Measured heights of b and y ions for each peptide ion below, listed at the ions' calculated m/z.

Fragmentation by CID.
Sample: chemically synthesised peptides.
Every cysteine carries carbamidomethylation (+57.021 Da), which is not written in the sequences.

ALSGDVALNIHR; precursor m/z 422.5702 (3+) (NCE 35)
994.543 | 1 = y9; 937.521 | 1 = y8; 841.441 | 1 = b9; 822.494 | 1 = y7; 727.398 | 1 = b8
723.426 | 2 = y6; 652.389 | 3 = y5; 614.314 | 1 = b7; 597.833 | 14 = y11^2; 546.296 | 13 = b11^2
541.291 | 999 = y10^2; 539.305 | 13 = y4; 497.775 | 36 = y9^2; 469.264 | 8 = y8^2; 444.209 | 1 = b5
425.262 | 5 = y3; 411.751 | 17 = y7^2; 362.217 | 10 = y6^2; 329.182 | 1 = b4; 326.698 | 7 = y5^2
312.178 | 12 = y2; 272.160 | 7 = b3; 270.156 | 7 = y4^2; 213.135 | 2 = y3^2; 185.128 | 88 = b2
175.119 | 5 = y1

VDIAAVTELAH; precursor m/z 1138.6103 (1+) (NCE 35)
1039.542 | 19 = y10; 983.541 | 907 = b10; 924.515 | 999 = y9; 912.504 | 901 = b9; 811.431 | 167 = y8
799.420 | 819 = b8; 740.394 | 207 = y7; 670.377 | 130 = b7; 669.357 | 195 = y6; 570.288 | 431 = y5
569.329 | 224 = b6; 470.261 | 238 = b5; 469.241 | 131 = y4; 399.224 | 41 = b4; 340.198 | 40 = y3
328.187 | 7 = b3

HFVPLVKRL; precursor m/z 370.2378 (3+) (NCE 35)
824.572 | 1 = y7; 821.503 | 1 = b7; 725.503 | 137 = y6; 693.408 | 18 = b6; 628.450 | 107 = y5
594.340 | 401 = b5; 515.366 | 999 = y4; 489.306 | 218 = b8^2; 486.324 | 363 = y8^2; 481.256 | 277 = b4
416.298 | 834 = y3; 412.789 | 305 = y7^2; 411.255 | 10 = b7^2; 384.203 | 721 = b3; 363.255 | 571 = y6^2
314.729 | 42 = y5^2; 297.674 | 59 = b5^2; 288.203 | 98 = y2; 285.135 | 286 = b2; 258.187 | 185 = y4^2
241.132 | 171 = b4^2; 208.653 | 52 = y3^2; 143.071 | 13 = b2^2; 132.102 | 87 = y1

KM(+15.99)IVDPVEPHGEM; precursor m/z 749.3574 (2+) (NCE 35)
1369.613 | 82 = y12; 1348.657 | 1 = b12; 1222.577 | 82 = y11; 1219.614 | 19 = b11; 1162.593 | 27 = b10
1109.493 | 120 = y10; 1025.534 | 22 = b9; 1010.425 | 228 = y9; 928.481 | 713 = b8; 895.398 | 999 = y8
799.438 | 167 = b7; 798.345 | 17 = y7; 700.370 | 90 = b6; 699.277 | 141 = y6; 685.310 | 300 = y12^2
674.832 | 689 = b12^2; 610.311 | 130 = b11^2; 603.317 | 666 = b5; 581.800 | 186 = b10^2; 570.234 | 553 = y5
555.250 | 11 = y10^2; 513.270 | 17 = b9^2; 488.290 | 77 = b4; 473.181 | 66 = y4; 448.203 | 1 = y8^2
400.223 | 10 = b7^2; 389.222 | 34 = b3; 350.142 | 5 = y6^2; 336.122 | 10 = y3; 279.101 | 10 = y2
276.138 | 22 = b2

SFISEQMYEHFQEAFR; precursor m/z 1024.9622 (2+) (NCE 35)
1874.805 | 97 = b15; 1814.817 | 17 = y14; 1727.737 | 81 = b14; 1701.733 | 186 = y13; 1656.700 | 194 = b13
1614.701 | 88 = y12; 1527.657 | 143 = b12; 1485.658 | 282 = y11; 1399.599 | 221 = b11; 1357.599 | 572 = y10
1252.530 | 295 = b10; 1226.559 | 905 = y9; 1115.471 | 64 = b9; 1063.496 | 708 = y8; 986.429 | 70 = b8
981.446 | 50 = y15^2; 937.906 | 6 = b15^2; 934.453 | 999 = y7; 907.912 | 417 = y14^2; 864.372 | 13 = b14^2
851.370 | 532 = y13^2; 828.854 | 11 = b13^2; 823.365 | 77 = b7; 807.854 | 87 = y12^2; 797.394 | 616 = y6
764.332 | 12 = b12^2; 743.333 | 87 = y11^2; 700.303 | 2 = b11^2; 692.325 | 84 = b6; 679.303 | 25 = y10^2
650.326 | 300 = y5; 613.783 | 20 = y9^2; 564.266 | 23 = b5; 532.251 | 5 = y8^2; 522.267 | 125 = y4
435.224 | 21 = b4; 393.224 | 151 = y3; 348.192 | 26 = b3; 322.187 | 35 = y2

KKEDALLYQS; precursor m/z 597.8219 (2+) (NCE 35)
1089.594 | 60 = b9; 1066.542 | 68 = y9; 961.535 | 612 = b8; 938.447 | 18 = y8; 809.404 | 53 = y7
798.472 | 675 = b7; 694.377 | 60 = y6; 685.388 | 331 = b6; 623.340 | 33 = y5; 572.304 | 120 = b5
545.301 | 999 = b9^2; 510.256 | 98 = y4; 501.267 | 193 = b4; 481.271 | 95 = b8^2; 399.740 | 17 = b7^2
397.172 | 139 = y3; 386.240 | 30 = b3; 343.198 | 8 = b6^2; 257.197 | 22 = b2; 234.108 | 116 = y2

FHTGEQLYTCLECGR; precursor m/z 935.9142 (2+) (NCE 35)
1696.709 | 22 = b14; 1639.688 | 41 = b13; 1586.694 | 989 = y13; 1485.646 | 709 = y12; 1479.657 | 157 = b12
1428.625 | 103 = y11; 1350.615 | 157 = b11; 1299.582 | 419 = y10; 1237.531 | 82 = b10; 1171.523 | 533 = y9
1077.500 | 205 = b9; 1058.439 | 999 = y8; 976.452 | 451 = b8; 895.376 | 944 = y7; 862.380 | 504 = y14^2
813.389 | 402 = b7; 794.328 | 447 = y6; 793.851 | 78 = y13^2; 743.327 | 7 = y12^2; 740.332 | 9 = b12^2
700.305 | 204 = b6; 675.811 | 8 = b11^2; 650.295 | 7 = y10^2; 634.298 | 138 = y5; 619.269 | 11 = b10^2
572.246 | 141 = b5; 539.254 | 3 = b9^2; 529.723 | 10 = y8^2; 521.214 | 201 = y4; 443.204 | 22 = b4
407.198 | 20 = b7^2; 392.171 | 220 = y3; 386.182 | 150 = b3; 285.135 | 417 = b2